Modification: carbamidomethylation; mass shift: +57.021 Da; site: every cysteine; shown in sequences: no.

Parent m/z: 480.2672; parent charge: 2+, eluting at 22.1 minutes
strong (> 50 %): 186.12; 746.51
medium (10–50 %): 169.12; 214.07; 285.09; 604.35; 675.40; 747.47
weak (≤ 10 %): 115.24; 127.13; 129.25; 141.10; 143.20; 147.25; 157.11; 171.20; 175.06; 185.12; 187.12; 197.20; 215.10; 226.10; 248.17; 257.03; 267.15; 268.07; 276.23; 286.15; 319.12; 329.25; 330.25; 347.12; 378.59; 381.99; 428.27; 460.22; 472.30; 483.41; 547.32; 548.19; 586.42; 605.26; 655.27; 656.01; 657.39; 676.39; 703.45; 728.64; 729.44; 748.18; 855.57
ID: NVAAGSLATR
Certainty: 0.99
Species: Methylorubrum extorquens
Peak identities: 186.12 -> a2; 746.51 -> y8; 214.07 -> b2; 675.40 -> y7; 604.35 -> y6; 747.47 -> y8+i; 285.09 -> b3; 605.26 -> y6+i; 676.39 -> y7+i; 268.07 -> b3-17; 547.32 -> y5; 175.06 -> y1; 460.22 -> y4; 197.20 -> b2-17; 267.15 -> b3-18; 347.12 -> y3; 548.19 -> y5+i

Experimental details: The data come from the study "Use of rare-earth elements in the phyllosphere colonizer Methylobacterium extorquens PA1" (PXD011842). Biological source: Methylorubrum extorquens PA1. The sample: strain: PA1; material: bacterial cells. Protein digestion was performed with trypsin. The instrument in this experiment was Orbitrap Fusion; ions were fragmented by HCD. Low-resolution MS/MS; allow 0.5 m/z on fragment masses.